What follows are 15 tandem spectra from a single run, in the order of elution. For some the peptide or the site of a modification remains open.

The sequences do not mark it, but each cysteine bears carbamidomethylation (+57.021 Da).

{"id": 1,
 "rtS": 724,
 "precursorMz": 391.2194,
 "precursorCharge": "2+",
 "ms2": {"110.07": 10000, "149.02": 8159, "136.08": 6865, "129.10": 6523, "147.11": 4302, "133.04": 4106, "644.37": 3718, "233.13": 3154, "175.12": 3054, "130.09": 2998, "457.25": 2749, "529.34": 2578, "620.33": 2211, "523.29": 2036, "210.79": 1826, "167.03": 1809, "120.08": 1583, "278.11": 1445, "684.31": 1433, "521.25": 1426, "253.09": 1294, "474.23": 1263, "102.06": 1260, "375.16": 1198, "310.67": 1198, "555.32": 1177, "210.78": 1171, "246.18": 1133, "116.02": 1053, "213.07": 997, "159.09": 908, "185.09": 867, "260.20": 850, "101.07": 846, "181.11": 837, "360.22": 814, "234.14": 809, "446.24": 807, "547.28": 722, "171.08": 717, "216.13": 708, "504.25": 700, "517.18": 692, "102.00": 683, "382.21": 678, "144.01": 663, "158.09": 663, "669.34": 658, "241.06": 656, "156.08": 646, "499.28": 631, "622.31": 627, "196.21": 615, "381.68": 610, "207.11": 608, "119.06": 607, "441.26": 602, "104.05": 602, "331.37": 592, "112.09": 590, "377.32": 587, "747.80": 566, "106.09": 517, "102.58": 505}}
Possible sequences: not identified

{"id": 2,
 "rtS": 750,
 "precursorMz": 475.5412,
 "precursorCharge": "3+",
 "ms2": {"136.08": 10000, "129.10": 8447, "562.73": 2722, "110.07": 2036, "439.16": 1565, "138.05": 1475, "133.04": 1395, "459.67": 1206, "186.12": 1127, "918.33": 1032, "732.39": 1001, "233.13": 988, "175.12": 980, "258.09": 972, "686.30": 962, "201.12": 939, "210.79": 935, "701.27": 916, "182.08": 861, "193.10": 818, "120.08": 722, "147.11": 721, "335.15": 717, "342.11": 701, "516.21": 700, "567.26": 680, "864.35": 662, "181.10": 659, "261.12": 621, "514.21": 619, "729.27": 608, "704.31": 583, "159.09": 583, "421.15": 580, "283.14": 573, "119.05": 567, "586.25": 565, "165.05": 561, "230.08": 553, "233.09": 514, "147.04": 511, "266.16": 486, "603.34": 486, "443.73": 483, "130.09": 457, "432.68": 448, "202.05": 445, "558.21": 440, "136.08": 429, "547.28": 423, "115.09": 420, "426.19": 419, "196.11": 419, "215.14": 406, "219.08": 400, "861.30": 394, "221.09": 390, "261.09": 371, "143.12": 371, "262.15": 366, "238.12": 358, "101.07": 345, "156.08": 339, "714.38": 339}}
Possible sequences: unidentified

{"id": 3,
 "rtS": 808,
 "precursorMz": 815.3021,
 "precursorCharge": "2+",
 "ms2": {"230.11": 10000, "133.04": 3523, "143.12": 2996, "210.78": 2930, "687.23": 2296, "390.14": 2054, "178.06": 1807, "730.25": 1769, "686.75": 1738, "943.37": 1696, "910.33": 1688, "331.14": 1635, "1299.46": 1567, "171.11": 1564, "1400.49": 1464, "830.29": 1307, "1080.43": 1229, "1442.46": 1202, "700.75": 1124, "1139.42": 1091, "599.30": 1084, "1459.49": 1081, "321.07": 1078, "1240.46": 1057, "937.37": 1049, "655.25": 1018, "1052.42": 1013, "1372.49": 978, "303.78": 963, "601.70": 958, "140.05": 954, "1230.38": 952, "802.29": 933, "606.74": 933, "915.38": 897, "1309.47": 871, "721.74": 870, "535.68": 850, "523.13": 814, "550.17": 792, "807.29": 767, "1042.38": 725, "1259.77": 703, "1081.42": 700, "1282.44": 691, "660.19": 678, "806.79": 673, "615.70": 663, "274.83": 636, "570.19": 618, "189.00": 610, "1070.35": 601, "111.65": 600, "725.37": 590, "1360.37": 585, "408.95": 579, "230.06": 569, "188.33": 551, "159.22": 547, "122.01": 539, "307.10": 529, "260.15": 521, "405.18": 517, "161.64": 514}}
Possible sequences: unidentified

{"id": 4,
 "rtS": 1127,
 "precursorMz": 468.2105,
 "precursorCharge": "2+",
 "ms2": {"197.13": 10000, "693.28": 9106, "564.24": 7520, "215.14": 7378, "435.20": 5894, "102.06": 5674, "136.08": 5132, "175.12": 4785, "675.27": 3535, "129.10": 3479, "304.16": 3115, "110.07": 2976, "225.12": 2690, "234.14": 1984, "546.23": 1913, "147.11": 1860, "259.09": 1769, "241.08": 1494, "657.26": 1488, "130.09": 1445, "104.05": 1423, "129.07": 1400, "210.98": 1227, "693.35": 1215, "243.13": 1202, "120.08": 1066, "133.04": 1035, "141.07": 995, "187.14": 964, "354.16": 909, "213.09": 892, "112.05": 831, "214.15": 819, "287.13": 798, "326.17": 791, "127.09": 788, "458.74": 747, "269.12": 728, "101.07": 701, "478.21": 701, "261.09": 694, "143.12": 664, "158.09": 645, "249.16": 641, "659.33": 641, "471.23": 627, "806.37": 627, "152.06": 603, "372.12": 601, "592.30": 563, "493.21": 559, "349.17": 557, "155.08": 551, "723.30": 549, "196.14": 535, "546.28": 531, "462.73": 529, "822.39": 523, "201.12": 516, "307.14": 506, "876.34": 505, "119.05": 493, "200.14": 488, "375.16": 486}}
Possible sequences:
* ELEEMER [98%]
Molecular formula: C37H62N10O16S; Residues whose order the peaks leave open: none
Peak annotations: 175.12 y1, 304.16 y2, 435.20 y3, 564.24 y4, 693.28 y5, 806.37 y6, 243.13 b2, 158.09 y1-NH3, 287.13 y2-NH3, 546.23 y4-H2O, 675.27 y5-H2O, 225.12 b2-H2O, 354.16 b3-H2O, 102.06 a1, 215.14 a2, 241.08 internal EE-H2O, 259.09 internal EE, 261.09 internal EM, 104.05 imm M

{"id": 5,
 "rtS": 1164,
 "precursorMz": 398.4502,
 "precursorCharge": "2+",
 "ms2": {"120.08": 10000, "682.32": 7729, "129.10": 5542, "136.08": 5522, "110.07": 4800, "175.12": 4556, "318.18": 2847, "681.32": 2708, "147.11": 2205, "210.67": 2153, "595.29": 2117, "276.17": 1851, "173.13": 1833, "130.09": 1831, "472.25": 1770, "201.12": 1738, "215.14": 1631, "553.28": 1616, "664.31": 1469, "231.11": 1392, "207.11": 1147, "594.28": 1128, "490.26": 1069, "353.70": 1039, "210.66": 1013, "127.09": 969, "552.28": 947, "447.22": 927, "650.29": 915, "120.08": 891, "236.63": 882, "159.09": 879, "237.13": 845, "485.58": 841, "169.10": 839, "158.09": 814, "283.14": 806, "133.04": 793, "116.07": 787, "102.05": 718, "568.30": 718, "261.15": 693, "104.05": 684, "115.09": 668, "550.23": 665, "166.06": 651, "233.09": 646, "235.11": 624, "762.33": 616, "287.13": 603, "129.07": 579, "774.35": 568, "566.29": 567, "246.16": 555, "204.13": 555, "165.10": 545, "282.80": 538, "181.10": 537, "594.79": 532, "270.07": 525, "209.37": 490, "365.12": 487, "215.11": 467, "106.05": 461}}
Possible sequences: none found

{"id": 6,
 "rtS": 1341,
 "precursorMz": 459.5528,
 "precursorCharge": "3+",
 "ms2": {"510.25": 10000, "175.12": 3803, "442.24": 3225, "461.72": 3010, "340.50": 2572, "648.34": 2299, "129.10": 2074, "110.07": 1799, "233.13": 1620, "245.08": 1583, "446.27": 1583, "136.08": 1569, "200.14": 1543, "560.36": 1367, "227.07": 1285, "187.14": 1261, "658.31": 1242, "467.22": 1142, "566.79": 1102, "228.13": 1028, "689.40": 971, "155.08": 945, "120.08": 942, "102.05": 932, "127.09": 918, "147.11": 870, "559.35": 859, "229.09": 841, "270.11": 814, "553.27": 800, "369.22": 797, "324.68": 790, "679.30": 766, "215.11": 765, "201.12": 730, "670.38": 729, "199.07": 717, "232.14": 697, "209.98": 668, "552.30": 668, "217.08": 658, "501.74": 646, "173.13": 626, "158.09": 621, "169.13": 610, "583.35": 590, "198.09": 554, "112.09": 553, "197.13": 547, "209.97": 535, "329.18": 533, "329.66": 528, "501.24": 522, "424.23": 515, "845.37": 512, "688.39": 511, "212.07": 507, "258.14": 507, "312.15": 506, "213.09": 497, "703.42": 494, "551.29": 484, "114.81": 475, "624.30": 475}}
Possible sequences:
* EDIPSRPDYER [98%]
Molecular formula: C58H89N17O22; Residues whose order the peaks leave open: S5-R6, P7-D8, Y9-E10
Peak annotations: 175.12 y1, 467.22 y3, 679.30 y5, 461.72 y7++, 510.25 y8++, 340.50 y8+++, 566.79 y9++, 624.30 y10++, 245.08 b2, 158.09 y1-NH3, 501.24 y8-H2O++, 501.74 y8-NH3++, 227.07 b2-H2O, 102.05 a1, 217.08 a2, 553.27 internal PSRPD, 112.09 imm R-NH3, 136.08 imm Y

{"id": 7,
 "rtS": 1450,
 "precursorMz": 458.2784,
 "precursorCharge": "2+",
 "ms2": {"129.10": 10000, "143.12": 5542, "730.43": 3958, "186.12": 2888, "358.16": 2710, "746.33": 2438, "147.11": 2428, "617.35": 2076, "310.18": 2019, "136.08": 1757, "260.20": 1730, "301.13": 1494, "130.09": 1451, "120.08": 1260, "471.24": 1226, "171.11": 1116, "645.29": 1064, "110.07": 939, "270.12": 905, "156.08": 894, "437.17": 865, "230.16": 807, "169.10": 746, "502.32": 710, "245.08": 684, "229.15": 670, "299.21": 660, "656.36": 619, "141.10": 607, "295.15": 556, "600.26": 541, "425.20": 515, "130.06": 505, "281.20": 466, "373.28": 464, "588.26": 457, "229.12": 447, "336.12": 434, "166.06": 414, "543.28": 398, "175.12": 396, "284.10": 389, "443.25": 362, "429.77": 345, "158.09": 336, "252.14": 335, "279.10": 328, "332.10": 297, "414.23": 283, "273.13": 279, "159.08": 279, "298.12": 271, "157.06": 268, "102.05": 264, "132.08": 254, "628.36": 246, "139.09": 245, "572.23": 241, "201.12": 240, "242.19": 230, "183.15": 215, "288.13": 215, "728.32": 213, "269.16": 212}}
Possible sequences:
* AVKDELLK [90%]
Molecular formula: C41H74N10O13; Residues whose order the peaks leave open: A1-V2
Peak annotations: 147.11 y1, 260.20 y2, 373.28 y3, 502.32 y4, 617.35 y5, 171.11 b2, 299.21 b3, 414.23 b4, 543.28 b5, 656.36 b6, 129.10 y1-H2O, 130.09 y1-NH3, 242.19 y2-H2O, 281.20 b3-H2O, 143.12 a2, 628.36 a6, 358.16 internal DEL, 471.24 internal DELL, 102.05 imm E

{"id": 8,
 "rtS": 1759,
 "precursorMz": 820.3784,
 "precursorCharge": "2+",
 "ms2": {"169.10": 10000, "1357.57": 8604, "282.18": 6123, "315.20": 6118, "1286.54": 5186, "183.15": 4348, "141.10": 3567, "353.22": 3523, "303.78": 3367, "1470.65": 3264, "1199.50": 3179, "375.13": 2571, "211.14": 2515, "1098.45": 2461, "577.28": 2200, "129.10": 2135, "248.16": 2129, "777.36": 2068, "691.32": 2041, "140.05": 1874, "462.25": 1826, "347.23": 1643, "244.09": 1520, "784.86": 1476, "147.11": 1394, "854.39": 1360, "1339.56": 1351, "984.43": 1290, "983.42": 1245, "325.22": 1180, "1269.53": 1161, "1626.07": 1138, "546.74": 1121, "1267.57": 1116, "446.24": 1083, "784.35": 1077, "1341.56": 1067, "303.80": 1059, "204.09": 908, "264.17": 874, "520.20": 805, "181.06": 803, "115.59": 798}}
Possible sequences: unidentified

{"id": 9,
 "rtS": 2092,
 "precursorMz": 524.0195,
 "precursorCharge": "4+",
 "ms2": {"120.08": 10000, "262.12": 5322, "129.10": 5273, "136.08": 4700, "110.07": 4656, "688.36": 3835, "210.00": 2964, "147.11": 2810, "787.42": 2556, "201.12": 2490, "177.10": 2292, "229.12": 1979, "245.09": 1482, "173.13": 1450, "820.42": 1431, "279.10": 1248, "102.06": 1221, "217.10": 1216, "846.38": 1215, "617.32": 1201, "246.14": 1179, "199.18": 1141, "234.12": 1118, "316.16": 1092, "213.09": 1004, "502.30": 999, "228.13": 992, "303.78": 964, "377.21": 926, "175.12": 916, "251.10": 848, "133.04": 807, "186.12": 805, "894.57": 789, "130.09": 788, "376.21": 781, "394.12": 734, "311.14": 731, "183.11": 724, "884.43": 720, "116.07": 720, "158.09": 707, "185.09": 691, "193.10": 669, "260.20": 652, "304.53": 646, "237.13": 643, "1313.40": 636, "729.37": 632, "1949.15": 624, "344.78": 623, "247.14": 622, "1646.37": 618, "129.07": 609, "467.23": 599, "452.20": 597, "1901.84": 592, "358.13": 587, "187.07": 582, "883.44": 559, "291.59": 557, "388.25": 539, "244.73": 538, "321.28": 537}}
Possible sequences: unknown

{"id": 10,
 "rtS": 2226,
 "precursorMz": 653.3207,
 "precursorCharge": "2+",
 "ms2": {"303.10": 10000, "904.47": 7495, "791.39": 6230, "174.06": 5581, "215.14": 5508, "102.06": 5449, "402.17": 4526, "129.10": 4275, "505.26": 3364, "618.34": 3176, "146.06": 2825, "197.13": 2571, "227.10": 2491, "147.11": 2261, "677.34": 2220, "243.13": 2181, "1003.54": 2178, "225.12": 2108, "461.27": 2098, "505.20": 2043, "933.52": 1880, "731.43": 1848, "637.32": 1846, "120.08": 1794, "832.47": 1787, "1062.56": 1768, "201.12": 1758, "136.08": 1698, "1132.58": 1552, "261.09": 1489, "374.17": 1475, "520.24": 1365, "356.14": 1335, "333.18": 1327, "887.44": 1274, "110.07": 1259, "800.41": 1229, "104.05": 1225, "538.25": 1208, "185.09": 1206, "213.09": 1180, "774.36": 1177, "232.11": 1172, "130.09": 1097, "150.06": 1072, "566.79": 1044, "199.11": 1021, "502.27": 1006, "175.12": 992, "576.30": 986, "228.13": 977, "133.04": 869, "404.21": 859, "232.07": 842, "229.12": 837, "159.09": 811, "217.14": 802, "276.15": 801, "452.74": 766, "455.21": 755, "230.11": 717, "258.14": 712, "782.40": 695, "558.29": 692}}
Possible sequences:
* [+42.0106]-MEVEKGEKEGK [60%]
* [+42.0106]-MEVEKGEKGEK [20%]
Peak annotations for the first candidate: 147.11 y1, 333.18 y3, 461.27 y4, 904.47 y8, 452.74 y8++, 1003.54 y9, 502.27 y9++, 1132.58 y10, 566.79 y10++, 174.06 b1, 303.10 b2, 402.17 b3, 129.10 y1-H2O, 130.09 y1-NH3, 887.44 y8-NH3, 146.06 a1, 374.17 a3, 102.06 imm E, 104.05 imm M
Further peaks fit a co-eluting peptide: ELETTIITQEK, charge 2, m/z 652.85; its peaks: 243.13 b2, 276.15 y2, 404.21 y3, 505.26 y4, 618.34 y5, 731.43 y6, 832.47 y7, 933.52 y8, 1062.56 y9

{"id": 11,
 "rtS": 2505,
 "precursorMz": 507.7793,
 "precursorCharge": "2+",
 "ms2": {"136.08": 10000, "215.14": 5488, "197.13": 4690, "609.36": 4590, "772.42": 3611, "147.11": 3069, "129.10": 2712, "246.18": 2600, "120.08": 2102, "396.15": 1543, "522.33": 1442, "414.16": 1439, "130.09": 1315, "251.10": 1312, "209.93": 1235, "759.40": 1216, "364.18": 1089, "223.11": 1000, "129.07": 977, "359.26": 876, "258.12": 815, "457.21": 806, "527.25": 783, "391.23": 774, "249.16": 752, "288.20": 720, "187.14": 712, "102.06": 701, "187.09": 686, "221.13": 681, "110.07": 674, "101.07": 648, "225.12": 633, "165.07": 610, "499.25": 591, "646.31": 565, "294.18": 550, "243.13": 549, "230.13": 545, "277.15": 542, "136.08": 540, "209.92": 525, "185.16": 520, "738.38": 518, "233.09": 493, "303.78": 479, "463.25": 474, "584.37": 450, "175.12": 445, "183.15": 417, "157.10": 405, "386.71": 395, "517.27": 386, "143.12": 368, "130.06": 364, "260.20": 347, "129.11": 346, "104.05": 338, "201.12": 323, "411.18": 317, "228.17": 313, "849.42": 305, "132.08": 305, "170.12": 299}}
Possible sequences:
* EIYSYIVK [98%]
Molecular formula: C49H75N9O14; Residues whose order the peaks leave open: E1-I2
Peak annotations: 147.11 y1, 246.18 y2, 359.26 y3, 522.33 y4, 609.36 y5, 772.42 y6, 386.71 y6++, 243.13 b2, 129.10 y1-H2O, 130.09 y1-NH3, 228.17 y2-H2O, 225.12 b2-H2O, 102.06 a1, 215.14 a2, 223.11 internal YS-CO, 233.09 internal YS-H2O, 249.16 internal IY-CO, 251.10 internal YS, 277.15 internal IY, 364.18 internal IYS, 396.15 internal YSY-H2O, 414.16 internal YSY, 463.25 internal SYIV, 527.25 internal IYSY, 136.08 imm Y

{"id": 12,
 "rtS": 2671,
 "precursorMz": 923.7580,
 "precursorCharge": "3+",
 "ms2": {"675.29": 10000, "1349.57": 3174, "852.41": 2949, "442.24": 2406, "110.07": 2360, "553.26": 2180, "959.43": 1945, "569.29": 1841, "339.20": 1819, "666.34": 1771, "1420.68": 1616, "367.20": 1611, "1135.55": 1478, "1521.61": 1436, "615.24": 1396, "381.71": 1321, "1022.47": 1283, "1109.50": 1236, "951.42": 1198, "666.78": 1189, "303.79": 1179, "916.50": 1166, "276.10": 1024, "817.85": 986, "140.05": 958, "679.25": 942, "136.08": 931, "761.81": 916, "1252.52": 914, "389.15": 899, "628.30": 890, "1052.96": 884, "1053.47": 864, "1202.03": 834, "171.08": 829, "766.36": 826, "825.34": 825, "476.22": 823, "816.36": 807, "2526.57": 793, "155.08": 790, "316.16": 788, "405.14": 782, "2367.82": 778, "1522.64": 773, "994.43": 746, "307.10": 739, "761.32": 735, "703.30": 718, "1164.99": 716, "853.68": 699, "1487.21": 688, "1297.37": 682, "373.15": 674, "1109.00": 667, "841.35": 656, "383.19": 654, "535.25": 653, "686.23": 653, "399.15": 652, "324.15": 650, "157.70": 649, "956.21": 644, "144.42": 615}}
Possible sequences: unassigned

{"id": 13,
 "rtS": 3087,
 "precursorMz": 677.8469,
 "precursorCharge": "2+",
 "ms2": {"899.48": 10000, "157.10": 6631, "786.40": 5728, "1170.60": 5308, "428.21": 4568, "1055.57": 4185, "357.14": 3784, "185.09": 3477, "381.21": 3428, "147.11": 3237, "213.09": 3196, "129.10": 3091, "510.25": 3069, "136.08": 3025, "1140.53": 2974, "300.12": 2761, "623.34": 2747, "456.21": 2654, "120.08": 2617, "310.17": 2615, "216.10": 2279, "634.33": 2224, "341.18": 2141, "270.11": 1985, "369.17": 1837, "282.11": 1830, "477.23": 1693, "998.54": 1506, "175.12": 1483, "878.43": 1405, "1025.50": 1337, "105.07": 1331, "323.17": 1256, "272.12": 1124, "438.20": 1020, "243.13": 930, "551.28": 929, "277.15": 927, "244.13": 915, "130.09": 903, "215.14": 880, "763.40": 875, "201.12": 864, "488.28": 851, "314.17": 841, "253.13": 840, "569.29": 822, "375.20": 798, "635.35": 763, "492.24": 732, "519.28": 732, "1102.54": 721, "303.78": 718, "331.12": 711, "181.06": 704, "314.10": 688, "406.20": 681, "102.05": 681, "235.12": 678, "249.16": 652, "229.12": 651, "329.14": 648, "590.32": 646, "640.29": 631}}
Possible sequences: unassigned

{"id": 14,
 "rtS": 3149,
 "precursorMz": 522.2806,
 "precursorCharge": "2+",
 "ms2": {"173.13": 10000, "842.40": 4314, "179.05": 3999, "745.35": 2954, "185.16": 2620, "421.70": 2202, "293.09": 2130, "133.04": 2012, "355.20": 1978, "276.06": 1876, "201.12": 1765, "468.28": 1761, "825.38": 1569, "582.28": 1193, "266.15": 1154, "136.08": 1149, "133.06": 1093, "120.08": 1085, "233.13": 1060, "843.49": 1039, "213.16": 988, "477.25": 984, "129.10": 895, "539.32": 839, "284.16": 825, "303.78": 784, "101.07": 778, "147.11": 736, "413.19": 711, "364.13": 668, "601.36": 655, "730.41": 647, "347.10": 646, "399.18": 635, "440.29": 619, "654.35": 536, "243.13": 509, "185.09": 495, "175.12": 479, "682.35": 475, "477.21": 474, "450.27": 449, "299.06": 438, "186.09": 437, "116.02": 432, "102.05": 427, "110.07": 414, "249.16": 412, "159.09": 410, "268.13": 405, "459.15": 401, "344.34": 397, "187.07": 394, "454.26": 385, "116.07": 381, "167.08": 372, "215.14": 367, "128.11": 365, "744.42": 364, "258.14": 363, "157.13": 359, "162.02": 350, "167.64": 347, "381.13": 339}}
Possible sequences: no reliable match

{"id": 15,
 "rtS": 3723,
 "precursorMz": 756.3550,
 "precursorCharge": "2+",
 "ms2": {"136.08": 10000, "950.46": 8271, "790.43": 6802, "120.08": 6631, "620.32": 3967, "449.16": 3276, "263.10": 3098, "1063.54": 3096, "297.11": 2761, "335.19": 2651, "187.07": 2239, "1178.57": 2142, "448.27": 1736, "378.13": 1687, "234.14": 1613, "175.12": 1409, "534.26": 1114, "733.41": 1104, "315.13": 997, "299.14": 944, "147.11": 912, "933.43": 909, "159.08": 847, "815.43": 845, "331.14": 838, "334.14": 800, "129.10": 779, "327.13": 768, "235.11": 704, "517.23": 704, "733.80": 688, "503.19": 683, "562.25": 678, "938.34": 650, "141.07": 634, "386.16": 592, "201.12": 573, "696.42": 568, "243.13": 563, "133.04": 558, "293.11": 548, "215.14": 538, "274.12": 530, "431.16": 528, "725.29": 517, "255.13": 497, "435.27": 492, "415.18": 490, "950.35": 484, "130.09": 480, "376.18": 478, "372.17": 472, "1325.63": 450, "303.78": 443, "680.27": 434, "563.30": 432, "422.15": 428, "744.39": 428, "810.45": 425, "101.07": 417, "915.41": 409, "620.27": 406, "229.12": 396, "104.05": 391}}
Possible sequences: none found

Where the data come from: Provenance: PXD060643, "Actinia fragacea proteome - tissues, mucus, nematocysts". The sample originates from Actinia fragacea. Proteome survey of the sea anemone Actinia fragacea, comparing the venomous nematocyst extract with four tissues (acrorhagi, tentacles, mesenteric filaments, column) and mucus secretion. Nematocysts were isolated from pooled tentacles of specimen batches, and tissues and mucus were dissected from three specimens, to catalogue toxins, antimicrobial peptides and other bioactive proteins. Experimental condition: extract: SDT buffer protein extract, trypsin digest. Proteins were digested with trypsin. Measured on Q Exactive HF (HCD).